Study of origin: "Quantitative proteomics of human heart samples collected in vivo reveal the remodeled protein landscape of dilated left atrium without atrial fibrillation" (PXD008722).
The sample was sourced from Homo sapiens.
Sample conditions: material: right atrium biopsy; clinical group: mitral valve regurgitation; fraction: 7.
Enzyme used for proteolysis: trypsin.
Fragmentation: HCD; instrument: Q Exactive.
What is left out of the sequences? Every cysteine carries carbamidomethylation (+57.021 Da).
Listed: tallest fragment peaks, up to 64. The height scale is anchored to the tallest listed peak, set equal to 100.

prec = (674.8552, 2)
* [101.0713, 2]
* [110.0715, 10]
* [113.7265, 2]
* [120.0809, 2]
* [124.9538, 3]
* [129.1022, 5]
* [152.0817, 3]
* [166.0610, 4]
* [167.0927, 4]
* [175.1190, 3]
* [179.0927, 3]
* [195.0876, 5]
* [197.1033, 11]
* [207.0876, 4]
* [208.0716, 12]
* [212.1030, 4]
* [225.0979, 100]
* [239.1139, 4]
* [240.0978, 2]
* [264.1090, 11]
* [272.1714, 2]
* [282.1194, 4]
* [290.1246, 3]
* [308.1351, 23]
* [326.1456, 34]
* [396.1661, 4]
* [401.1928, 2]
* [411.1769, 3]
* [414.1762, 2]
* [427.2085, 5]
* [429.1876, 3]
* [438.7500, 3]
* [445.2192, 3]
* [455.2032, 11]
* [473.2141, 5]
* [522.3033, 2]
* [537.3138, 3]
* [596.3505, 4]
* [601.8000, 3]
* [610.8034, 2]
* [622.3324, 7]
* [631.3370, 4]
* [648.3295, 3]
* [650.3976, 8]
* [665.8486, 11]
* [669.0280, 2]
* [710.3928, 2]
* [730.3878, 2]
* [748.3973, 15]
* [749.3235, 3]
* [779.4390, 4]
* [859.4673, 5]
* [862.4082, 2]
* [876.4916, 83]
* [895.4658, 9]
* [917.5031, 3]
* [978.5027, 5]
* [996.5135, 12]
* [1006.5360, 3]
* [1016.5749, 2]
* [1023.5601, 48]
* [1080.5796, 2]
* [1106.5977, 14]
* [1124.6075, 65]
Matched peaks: [(537.3138, "y4"), (650.3976, "y5 +L"), (779.4390, "y6 +E"), (876.4916, "y7 +P"), (438.7500, "y7++"), (1023.5601, "y8 +F"), (1124.6075, "y9 +T"), (631.3370, "y10++ +H"), (225.0979, "b2 +SH"), (326.1456, "b3 +T"), (473.2141, "b4 +F"), (601.8000, "b10++"), (129.1022, "y1-H2O"), (859.4673, "y7-NH3"), (1006.5360, "y8-NH3"), (1106.5977, "y9-H2O"), (622.3324, "y10-H2O++"), (207.0876, "b2-H2O"), (308.1351, "b3-H2O"), (455.2032, "b4-H2O"), (197.1033, "a2"), (445.2192, "a4"), (665.8486, "precursor-H2O++"), (239.1139, "internal-HT"), (730.3878, "internal-PELAYR"), (110.0715, "immonium H"), (120.0809, "immonium F")]
Ranked matches:
1. SHTFPELAYRK, 99%
PTMs: none
Elemental formula: C62H93N17O17
Calculated monoisotopic mass: 1347.6935 Da
Mass error: +1.7 ppm
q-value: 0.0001
From protein: Phenylalanine--tRNA ligase beta subunit (FARSB, Q9NSD9)
Species: Homo sapiens
Measured neutral mass: 1347.696 Da
Order not shown by the fragments: A8-R10